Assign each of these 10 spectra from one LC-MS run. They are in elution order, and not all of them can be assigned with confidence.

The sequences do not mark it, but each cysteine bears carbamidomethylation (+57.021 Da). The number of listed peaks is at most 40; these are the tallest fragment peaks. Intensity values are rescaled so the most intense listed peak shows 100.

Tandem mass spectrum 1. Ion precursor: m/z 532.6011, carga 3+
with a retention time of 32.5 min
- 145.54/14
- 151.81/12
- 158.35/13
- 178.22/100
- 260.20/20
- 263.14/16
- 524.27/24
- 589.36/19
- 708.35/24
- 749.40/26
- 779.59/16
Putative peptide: KTEVCQTCSK(gg)LK, fairly confident
PTMs: a diglycine remnant of ubiquitin on K10 | Precursor mass error: +0.5 ppm | Explained intensity: 23% | Cleavages seen: 3 of 11 | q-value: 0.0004
Ion assignments: 260.20 -> y2 | 589.36 -> y4 | 749.40 -> y5

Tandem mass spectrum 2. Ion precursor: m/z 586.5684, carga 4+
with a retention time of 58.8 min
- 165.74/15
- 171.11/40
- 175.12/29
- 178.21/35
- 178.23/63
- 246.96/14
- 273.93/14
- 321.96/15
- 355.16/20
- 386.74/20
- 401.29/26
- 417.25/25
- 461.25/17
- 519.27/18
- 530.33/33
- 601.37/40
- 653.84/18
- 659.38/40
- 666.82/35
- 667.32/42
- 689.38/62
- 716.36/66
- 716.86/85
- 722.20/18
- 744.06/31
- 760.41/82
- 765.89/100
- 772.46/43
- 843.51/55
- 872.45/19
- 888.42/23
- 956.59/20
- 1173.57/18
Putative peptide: LK(gg)TDIKVVDRDSEEAEIIR, leaning; alternatively LKTDIK(gg)VVDRDSEEAEIIR, doubtful
Same sequence; the site is what is uncertain.
Ion assignments under the best match: 175.12 -> y1 | 401.29 -> y3 | 530.33 -> y4 | 601.37 -> y5 | 666.82 -> y11++ | 667.32 -> y11++ M+1 | 716.36 -> y12++ | 716.86 -> y12++ M+1 | 744.06 -> y18+++ | 765.89 -> y13++

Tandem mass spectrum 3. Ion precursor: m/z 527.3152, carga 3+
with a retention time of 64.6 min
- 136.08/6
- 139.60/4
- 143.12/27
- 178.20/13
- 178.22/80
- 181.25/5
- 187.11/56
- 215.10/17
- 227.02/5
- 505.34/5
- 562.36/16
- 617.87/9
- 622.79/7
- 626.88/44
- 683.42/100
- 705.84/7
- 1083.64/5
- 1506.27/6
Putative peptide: DVLENK(gg)LLPLRR, fairly confident
PTMs: a diglycine remnant of ubiquitin on K6 | Precursor mass error: +2.0 ppm | Explained intensity: 60% | Cleavages seen: 4 of 11 | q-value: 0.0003
Ion assignments: 187.11 -> a2 | 215.10 -> b2 | 505.34 -> y7++ | 562.36 -> y8++ | 617.87 -> y9-H2O++ | 626.88 -> y9++ | 683.42 -> y10++

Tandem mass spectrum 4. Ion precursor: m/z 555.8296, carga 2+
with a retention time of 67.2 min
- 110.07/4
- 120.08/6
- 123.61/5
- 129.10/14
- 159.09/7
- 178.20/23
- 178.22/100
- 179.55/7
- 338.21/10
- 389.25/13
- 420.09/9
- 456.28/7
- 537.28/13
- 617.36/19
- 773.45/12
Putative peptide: (pyro)-QILGVIDK(gg)K, fairly confident
PTMs: cyclisation to pyroglutamate on the N-terminus and a diglycine remnant of ubiquitin on K8 | Precursor mass error: +0.2 ppm | Explained intensity: 27% | Cleavages seen: 3 of 8 | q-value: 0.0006
Ion assignments: 129.10 -> y1-H2O | 338.21 -> b3 | 389.25 -> y2 | 617.36 -> y4 | 773.45 -> y6

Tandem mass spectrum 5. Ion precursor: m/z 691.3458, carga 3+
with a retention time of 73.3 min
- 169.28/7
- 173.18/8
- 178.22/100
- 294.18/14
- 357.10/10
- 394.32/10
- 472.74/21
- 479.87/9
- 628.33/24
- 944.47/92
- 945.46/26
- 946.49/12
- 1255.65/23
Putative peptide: DGDSVMVLPTIPEEEAK(gg)K, tentative
Ion assignments: 357.10 -> b4-H2O | 472.74 -> y7++ | 628.33 -> y10++ | 944.47 -> y7 | 1255.65 -> y10

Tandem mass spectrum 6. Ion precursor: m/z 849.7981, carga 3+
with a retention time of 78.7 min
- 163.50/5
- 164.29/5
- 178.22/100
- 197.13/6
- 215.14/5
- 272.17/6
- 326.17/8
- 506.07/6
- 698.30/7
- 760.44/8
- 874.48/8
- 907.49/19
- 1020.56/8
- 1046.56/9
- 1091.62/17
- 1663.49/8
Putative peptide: LTELTK(gg)SINDNIAIFTEVQKR, fairly confident
PTMs: a diglycine remnant of ubiquitin on K6 | Precursor mass error: +0.8 ppm | Explained intensity: 32% | Cleavages seen: 5 of 20 | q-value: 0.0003
Ion assignments: 197.13 -> b2-H2O | 215.14 -> b2 | 326.17 -> b3-H2O | 760.44 -> y6 | 874.48 -> y15++ | 907.49 -> y7 | 1091.62 -> y9

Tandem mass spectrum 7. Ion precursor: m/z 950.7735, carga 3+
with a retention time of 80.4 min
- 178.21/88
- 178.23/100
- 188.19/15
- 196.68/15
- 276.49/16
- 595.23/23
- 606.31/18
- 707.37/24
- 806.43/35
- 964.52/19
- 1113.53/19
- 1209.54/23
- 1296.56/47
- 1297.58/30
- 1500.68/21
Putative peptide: HVDLLEVAQETDGFSGSDLK(gg)EMCR, fairly confident
PTMs: a diglycine remnant of ubiquitin on K20 | Precursor mass error: +0.9 ppm | Explained intensity: 35% | Cleavages seen: 6 of 23 | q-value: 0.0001
Ion assignments: 595.23 -> y4 | 707.37 -> b6 | 806.43 -> b7 | 1209.54 -> y9 | 1296.56 -> y10 | 1500.68 -> y12

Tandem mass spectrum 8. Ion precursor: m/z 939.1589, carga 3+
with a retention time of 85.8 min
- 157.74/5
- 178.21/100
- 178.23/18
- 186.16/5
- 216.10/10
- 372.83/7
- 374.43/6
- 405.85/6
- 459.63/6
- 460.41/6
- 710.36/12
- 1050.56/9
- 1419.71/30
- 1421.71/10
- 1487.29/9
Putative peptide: SQLSK(gg)PWGITALPSGQFVVTDVEGGK, tentative
Ion assignments: 216.10 -> b2 | 710.36 -> y14++ | 1050.56 -> y10 | 1419.71 -> y14

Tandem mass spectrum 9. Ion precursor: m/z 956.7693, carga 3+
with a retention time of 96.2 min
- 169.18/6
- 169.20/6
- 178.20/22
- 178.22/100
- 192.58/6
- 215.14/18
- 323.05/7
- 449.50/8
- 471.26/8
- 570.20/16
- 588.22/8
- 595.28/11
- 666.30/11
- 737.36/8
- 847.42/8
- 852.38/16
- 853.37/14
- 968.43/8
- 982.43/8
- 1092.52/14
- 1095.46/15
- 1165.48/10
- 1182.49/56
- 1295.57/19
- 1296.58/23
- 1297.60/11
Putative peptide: ELDDDVTESVK(gg)DLLSNEDAADDAFK, fairly confident
PTMs: a diglycine remnant of ubiquitin on K11 | Precursor mass error: +1.0 ppm | Explained intensity: 50% | Cleavages seen: 8 of 24 | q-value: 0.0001
Ion assignments: 215.14 -> a2 | 471.26 -> internal-K(gg)DL | 570.20 -> b5-H2O | 588.22 -> b5 | 595.28 -> y5 | 666.30 -> y6 | 737.36 -> y7 | 852.38 -> y8 | 1095.46 -> y10 | 1165.48 -> y11-NH3 | 1182.49 -> y11 | 1295.57 -> y12 | 1296.58 -> y12 M+1

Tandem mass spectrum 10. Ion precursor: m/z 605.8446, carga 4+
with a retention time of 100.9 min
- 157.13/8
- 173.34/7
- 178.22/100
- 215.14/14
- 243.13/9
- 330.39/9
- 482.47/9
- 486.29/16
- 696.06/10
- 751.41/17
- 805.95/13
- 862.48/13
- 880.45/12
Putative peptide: ELALSALLK(gg)FVQLEGAHPLEK, tentative
Ion assignments: 215.14 -> a2 | 243.13 -> b2 | 486.29 -> y4 | 751.41 -> y7 | 880.45 -> y8

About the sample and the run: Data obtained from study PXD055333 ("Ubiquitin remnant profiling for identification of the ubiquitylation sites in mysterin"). This sample is of Homo sapiens origin. The study maps ubiquitylation sites in the ubiquitin ligase mysterin by ubiquitin remnant (K-ε-GG) profiling. HEK293T cells transiently expressed FLAG-tagged wild-type mysterin or its RING finger, RZ finger, ATPase, or combined mutants, or an empty mock control, each in duplicate. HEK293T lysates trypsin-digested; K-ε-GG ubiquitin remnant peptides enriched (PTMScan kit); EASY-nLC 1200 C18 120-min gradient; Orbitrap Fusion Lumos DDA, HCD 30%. Conditions of this sample: strain: HEK293T; material: cells; genotype: mysterin RING finger and RZ finger mutant (H4014N/H4509A) overexpression; extract: K-ε-GG ubiquitin remnant peptide enrichment. The digesting enzyme was trypsin. MS2 spectra: HCD, acquired on Orbitrap Fusion Lumos.